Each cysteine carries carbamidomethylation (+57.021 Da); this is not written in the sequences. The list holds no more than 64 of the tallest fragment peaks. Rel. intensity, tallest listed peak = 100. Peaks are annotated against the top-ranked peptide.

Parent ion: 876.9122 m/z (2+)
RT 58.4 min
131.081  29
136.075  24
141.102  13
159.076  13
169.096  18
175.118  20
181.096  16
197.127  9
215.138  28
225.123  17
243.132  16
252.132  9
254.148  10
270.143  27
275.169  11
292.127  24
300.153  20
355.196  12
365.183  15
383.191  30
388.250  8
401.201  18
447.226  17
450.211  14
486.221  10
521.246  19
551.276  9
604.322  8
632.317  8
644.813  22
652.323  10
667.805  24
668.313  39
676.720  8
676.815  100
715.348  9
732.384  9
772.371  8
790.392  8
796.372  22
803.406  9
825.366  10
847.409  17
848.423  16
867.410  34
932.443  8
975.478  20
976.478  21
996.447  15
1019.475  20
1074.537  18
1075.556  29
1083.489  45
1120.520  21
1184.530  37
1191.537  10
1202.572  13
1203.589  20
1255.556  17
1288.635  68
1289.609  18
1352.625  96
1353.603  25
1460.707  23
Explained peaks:
175.118 y1 +R
450.211 y3 +QM[Oxidation]
521.246 y4 +A
668.313 y5 +F
796.372 y6 +Q
867.410 y7 +A
996.447 y8 +E
1083.489 y9 +S
1184.530 y10 +T
1255.556 y11 +A
1352.625 y12 +P
676.815 y12^2+
243.132 b2 +EL
300.153 b3 +G
401.201 b4 +T
803.406 y7-CH4SO
644.813 y12-CH4SO^2+
667.805 y12-H2O^2+
225.123 b2-H2O
383.191 b4-H2O
551.276 b6-H2O
652.323 b7-H2O
215.138 a2
131.081 internal GT-CO
141.102 internal PA-CO
159.076 internal GT
169.096 internal PA
252.132 internal TPA-H2O
270.143 internal TPA
Sequence: ELGTPATSEAQFAQM[Oxidation]R (99%)
Modified residues: oxidation on M15
Chemical formula: C73H117N21O27S
Calculated monoisotopic mass: 1751.8148 Da
Precursor mass error: -2.9 ppm
Intensity explained: 58%
Backbone bonds with an ion: 13 of 15
Observed mass: 1751.810 Da

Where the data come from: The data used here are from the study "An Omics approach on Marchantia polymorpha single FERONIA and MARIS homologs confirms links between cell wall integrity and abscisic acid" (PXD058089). In terms of species, the sample is from Marchantia polymorpha. Recorded for this sample: run type: fraction series; material: thallus with rhizoids; pooled conditions: Tak-1, Tak-2, Mpfer-1, Mpmri-1; extract: strong cation exchange fractionation; fraction: SCX fraction 5. Digestion was done with trypsin. Recorded with HCD fragmentation (instrument: Q Exactive Plus).